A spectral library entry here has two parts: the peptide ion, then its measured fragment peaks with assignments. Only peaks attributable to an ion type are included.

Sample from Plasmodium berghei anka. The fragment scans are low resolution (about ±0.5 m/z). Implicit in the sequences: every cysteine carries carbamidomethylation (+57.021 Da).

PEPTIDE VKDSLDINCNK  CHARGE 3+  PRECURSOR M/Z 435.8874
pico 763.3 intens. 100 y6 | pico 659.3 intens. 90 b6 isotope | pico 658.3 intens. 248 b6 | pico 648.2 intens. 109 y5 | pico 536.2 intens. 136 y4 isotope | pico 535.2 intens. 404 y4 |
pico 518.2 intens. 192 y4-NH3 | pico 421.2 intens. 230 y3 | pico 404.1 intens. 101 y3-NH3 | pico 272.0 intens. 105 b5 2+ | pico 261.2 intens. 170 y2 | pico 244.1 intens. 107 y2-NH3 |
pico 228.2 intens. 107 b2 | pico 147.1 intens. 204 y1 | pico 129.1 intens. 999 y1-H2O
Reliability: very strong